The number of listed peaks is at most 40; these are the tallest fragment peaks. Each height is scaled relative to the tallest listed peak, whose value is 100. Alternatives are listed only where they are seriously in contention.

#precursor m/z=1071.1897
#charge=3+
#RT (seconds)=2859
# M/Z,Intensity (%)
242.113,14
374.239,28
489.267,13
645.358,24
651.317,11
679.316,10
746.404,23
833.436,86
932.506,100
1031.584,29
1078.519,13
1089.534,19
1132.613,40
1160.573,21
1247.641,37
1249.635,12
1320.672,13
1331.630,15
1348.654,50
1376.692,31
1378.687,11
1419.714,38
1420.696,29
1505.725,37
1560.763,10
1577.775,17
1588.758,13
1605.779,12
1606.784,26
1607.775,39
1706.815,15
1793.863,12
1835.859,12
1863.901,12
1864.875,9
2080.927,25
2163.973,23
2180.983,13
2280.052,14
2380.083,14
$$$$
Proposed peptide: TSAPNAHKDGVNGVAWTEEDTVVSTGVDGAVK
Confidence: 99%
Chemical formula: C136H215N39O51
Monoisotopic mass: 3210.5429 Da
Error: +1.4 ppm
Matched intensity: 83%
Bonds covered: 16 of 31
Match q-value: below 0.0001
From protein: Anaphase-promoting complex subunit 4-like WD40 domain-containing protein (SMACR_06119, A0A8S8ZWC2)
Protein positions: 576-607
Precursor neutral mass: 3210.547 Da
Stretches of unproven order: T1-H7, K8-V11, N12-V14, G26-V27, G29-K32
Labelled peaks: 242.113 is b3-H2O, 374.239 is y4, 489.267 is y5, 645.358 is y7, 651.317 is a7, 679.316 is b7, 746.404 is y8, 833.436 is y9, 932.506 is y10, 1031.584 is y11, 1078.519 is b11, 1132.613 is y12, 1247.641 is y13, 1320.672 is a14, 1331.630 is b14-NH3, 1348.654 is b14, 1376.692 is y14, 1419.714 is b15, 1505.725 is y15, 1577.775 is a16, 1588.758 is b16-NH3, 1605.779 is b16, 1606.784 is y16, 1607.775 is y16 13C, 1706.815 is b17, 1835.859 is b18, 1863.901 is y18, 2163.973 is b21-NH3, 2180.983 is b21, 2280.052 is b22

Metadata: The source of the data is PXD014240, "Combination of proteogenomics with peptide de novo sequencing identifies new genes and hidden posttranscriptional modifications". Sample origin: Sordaria macrospora. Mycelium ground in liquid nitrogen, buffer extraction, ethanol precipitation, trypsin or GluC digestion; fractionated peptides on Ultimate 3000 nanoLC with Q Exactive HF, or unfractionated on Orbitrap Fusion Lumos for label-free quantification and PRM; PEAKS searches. Peptides were generated by digestion with trypsin.